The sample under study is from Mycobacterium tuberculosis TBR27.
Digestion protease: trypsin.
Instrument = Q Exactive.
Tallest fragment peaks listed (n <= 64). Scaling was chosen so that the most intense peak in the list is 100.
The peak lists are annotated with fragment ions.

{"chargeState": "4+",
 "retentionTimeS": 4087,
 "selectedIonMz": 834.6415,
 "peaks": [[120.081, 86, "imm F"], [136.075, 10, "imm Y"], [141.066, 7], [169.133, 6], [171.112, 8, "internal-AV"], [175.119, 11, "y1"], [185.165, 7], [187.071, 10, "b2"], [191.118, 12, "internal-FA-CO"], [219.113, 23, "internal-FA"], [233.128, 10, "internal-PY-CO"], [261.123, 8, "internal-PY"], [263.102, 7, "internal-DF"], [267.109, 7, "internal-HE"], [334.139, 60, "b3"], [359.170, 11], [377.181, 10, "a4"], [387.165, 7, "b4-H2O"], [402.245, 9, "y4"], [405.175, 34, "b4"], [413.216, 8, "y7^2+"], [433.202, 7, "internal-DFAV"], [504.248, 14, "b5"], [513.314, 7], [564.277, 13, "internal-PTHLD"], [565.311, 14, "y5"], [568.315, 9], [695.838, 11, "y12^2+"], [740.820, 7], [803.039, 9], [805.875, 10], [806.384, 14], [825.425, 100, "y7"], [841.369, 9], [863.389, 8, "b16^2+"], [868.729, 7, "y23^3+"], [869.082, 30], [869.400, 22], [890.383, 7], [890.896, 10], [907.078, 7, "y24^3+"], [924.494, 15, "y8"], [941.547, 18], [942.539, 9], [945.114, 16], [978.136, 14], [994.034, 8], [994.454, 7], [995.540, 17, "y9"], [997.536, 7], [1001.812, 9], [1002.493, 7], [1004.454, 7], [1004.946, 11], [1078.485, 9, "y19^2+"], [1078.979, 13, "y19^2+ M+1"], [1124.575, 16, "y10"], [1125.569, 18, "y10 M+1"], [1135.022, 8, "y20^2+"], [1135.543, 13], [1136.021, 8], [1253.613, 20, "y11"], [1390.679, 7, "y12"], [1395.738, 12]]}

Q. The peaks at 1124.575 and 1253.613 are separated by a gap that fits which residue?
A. Here the gap is 129.038, a match for glutamate (E) with its residue mass of 129.043.

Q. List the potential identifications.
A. ADFAVIDPTHLDESVDGYHEEAVPYYGGLR (confident)

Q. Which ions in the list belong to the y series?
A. y1, y4, y5, y7, y8, y9, y10, y11, y12, y19, y20, y23 and y24.

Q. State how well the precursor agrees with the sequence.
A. m/z calculated: 834.6427. Resulting error: -1.5 ppm.